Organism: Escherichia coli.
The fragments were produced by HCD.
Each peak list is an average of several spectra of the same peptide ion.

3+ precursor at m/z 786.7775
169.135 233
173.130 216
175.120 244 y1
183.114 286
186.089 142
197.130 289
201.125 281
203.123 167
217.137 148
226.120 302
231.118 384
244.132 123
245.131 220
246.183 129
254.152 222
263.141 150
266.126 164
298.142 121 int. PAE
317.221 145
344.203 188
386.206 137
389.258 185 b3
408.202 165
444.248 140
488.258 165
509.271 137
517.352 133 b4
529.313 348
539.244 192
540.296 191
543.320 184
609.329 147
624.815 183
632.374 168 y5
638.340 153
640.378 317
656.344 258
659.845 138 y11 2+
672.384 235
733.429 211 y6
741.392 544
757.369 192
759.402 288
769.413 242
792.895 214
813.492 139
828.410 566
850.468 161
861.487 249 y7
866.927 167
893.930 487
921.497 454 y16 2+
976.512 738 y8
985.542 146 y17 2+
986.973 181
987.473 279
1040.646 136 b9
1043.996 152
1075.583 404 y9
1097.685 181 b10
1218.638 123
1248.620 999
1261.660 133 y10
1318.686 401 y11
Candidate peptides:
1) KFIKPAELLGWVDQTSLKER | 99%
Modified residues: none; Calculated monoisotopic mass: 2357.3107 Da; Bonds covered: 10 of 19; Residues the ladder does not order: K1-I3, P5-L9, S16-E19